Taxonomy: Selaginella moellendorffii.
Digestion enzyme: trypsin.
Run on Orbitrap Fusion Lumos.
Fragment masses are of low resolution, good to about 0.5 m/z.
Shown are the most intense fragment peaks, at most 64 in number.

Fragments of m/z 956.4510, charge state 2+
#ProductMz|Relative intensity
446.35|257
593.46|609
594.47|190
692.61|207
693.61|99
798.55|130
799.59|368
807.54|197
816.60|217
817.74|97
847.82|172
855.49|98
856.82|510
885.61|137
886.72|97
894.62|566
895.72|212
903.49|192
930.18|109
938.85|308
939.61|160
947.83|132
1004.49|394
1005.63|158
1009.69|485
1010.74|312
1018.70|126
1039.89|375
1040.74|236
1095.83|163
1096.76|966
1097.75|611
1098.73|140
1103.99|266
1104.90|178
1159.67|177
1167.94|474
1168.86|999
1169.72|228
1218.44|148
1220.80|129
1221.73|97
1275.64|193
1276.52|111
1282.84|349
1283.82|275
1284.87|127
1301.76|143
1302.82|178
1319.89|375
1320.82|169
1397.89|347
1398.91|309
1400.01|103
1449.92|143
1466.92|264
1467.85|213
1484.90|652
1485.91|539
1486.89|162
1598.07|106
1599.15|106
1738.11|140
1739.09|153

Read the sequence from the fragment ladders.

Given a precursor m/z of 956.4510 and a charge of 2+, the neutral mass equals 1910.887 Da.

y series (read from the C-terminus; start 19.018, water plus a proton):
y? 446.35: +427.33 = a gap, left open
y? 593.46: +147.11 = F
y? 692.61: +99.15 = V
y? 807.54: +114.93 = D
y? 894.62: +87.08 = S
y? 1009.69: +115.07 = D
y? 1096.76: +87.07 = S
y? 1167.94: +71.18 = A
y? 1282.84: +114.90 = D
y? 1397.89: +115.05 = D
y? 1484.90: +87.01 = S
y? 1598.07: +113.17 = L/I
Difference between MH+ and the last y ion: 313.82 = possibly K/Q + W

b ladder, read from the N-terminal end, beginning with a proton (1.007):
b? 816.60: +815.59 = a gap, left open
b? 903.49: +86.89 = S
b? 1018.70: +115.21 = D
b? 1220.80: +202.10 = possibly A + M, or D + S, or T + T
b? 1319.89: +99.09 = V
b? 1466.92: +147.03 = F
b? 1738.11: +271.19 = possibly D + R
Delta (MH+ - H2O - last b): 155.77 = R

Result: [313.82 Da]LSDDASDSDVF[271.19 Da]R, incomplete where a mass is shown. Any L could be I.

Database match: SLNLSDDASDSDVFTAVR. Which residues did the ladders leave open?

Gap 313.82 -> SLN (314.159)
Gap 271.19 -> TAV (271.153)
The whole peptide comes to 1910.886 Da, against 1910.887 measured.

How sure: 99%
Peak identities: 446.35 (y4), 593.46 (y5), 692.61 (y6), 807.54 (y7), 894.62 (y8), 1009.69 (y9), 1096.76 (y10), 1167.94 (y11), 1282.84 (y12), 1397.89 (y13), 1484.90 (y14), 1598.07 (y15), 856.82 (y16(2+)), 816.60 (b8), 903.49 (b9), 1018.70 (b10), 1220.80 (b12), 1319.89 (b13), 1466.92 (b14), 1738.11 (b17), 798.55 (b8-18), 885.61 (b9-18), 1301.76 (b13-18), 1302.82 (b13-17), 1449.92 (b14-17), 799.59 (y15(2+) or b8-17), 947.83 (p-18(2+)), 594.47 (y5+i), 693.61 (y6+i), 817.74 (b8+i), 886.72 (b9-18+i), 895.72 (y8+i), 1010.74 (y9+i), 1097.75 (y10+i), 1221.73 (b12+i), 1283.82 (y12+i), 1320.82 (b13+i), 1398.91 (y13+i), 1467.85 (b14+i), 1485.91 (y14+i), 1599.15 (y15+i), 1739.09 (b17+i)